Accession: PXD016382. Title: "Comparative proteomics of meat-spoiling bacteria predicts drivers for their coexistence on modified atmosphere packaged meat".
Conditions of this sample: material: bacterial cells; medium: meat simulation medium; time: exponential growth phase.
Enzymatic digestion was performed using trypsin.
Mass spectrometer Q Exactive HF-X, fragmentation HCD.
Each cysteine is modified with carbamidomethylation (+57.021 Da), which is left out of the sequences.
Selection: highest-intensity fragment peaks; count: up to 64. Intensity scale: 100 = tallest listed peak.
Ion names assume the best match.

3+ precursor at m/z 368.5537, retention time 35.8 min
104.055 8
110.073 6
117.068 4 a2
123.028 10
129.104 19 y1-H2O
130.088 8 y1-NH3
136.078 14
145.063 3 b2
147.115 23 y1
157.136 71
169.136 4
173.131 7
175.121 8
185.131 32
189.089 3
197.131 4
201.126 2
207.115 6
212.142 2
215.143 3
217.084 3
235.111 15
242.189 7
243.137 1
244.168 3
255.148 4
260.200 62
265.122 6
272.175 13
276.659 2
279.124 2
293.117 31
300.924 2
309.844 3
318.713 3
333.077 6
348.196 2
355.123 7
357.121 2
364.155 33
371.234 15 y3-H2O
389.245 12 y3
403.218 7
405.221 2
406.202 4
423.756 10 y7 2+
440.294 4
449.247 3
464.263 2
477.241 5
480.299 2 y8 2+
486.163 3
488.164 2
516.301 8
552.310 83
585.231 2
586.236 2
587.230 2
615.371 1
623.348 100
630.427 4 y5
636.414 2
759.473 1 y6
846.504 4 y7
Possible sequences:
* GSISEIKLEK [fairly high, 85%]
* GSISEIKELK [very low, 5%]
These differ by one swap of neighbours.
Formula: C48H86N12O17
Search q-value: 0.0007
Measured neutral mass: 1102.639 Da
Likely also present: CGHMVLMPR (3+, m/z 367.51): 175.121 (y1); 272.175 (y2); 355.123 (b3); 403.218 (y3); 486.163 (b4); 516.301 (y4); 585.231 (b5); 615.371 (y5)